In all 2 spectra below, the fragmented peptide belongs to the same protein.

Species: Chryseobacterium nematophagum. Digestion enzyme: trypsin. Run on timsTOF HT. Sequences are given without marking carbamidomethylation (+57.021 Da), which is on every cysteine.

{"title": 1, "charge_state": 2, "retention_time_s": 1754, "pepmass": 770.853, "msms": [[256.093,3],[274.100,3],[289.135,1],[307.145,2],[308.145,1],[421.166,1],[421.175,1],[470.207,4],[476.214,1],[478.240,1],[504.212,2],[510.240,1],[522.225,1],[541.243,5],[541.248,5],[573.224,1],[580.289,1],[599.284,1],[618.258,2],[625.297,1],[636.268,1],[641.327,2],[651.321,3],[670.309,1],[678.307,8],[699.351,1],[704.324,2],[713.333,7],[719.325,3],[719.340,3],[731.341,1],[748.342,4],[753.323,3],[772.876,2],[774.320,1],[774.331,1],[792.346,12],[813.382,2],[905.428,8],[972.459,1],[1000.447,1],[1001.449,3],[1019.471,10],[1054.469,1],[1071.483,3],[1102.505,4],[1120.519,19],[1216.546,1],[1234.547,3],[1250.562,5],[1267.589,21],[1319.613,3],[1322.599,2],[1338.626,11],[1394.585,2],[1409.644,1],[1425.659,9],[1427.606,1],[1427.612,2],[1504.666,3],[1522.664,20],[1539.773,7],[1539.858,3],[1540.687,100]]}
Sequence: DSAFTNLNHAYCK
Conf.: secure
Alternatives: n/a
Ion assignments: {"b3-H2O": 256.093, "b3": 274.100, "y2-H2O": 289.135, "y2": 307.145, "b4": 421.175, "y3": 470.207, "b5-H2O": 504.212, "y8^2": 510.240, "b5": 522.225, "y4": 541.243, "b6-H2O": 618.258, "y10-H2O^2": 625.297, "b6": 636.268, "y5": 678.307, "y12-H2O^2": 704.324, "y12^2": 713.333, "b7-H2O": 731.341, "y6": 792.346, "y7": 905.428, "a9": 972.459, "b9": 1000.447, "y8": 1019.471, "b10-NH3": 1054.469, "b10": 1071.483, "y9-H2O": 1102.505, "y9": 1120.519, "b11-H2O": 1216.546, "b11": 1234.547, "y10-NH3": 1250.562, "y10": 1267.589, "y11": 1338.626, "b12": 1394.585, "y12": 1425.659, "precursor": 1540.687}

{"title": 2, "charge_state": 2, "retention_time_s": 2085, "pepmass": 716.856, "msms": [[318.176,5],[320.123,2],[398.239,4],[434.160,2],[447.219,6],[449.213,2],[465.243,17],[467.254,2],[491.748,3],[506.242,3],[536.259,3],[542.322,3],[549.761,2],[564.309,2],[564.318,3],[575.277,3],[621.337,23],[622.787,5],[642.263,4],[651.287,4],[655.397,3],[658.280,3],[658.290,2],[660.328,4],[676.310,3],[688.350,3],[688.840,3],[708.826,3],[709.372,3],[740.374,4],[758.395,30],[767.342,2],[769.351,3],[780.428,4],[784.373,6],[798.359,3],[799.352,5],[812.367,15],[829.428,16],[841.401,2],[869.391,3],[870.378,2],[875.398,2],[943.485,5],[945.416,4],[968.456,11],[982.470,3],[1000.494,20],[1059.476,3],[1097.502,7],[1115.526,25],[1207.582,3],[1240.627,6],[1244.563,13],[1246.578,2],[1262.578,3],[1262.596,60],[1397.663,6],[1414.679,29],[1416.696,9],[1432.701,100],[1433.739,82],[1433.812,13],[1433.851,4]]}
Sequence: GIFDGNAHGVFNGK
Conf.: secure
Alternatives: n/a
Ion assignments: {"b3": 318.176, "FDG internal": 320.123, "y4": 465.243, "b11-NH3^2": 549.761, "y5": 564.318, "y6": 621.337, "y12-H2O^2": 622.787, "b7-NH3": 658.280, "y13^2": 688.350, "y7": 758.395, "a8": 784.373, "b8": 812.367, "y8": 829.428, "b9": 869.391, "y9": 943.485, "b10": 968.456, "y10": 1000.494, "b11-H2O": 1097.502, "b11": 1115.526, "y12-H2O": 1244.563, "y12": 1262.596, "precursor": 1432.701}

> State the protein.
Fe-S cluster assembly protein SufD (sufD, A0A3M7LH30).

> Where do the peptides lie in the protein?
DSAFTNLNHAYCK (122-134), GIFDGNAHGVFNGK (300-313).

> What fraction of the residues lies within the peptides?
27 of the 421 residues, or 6%.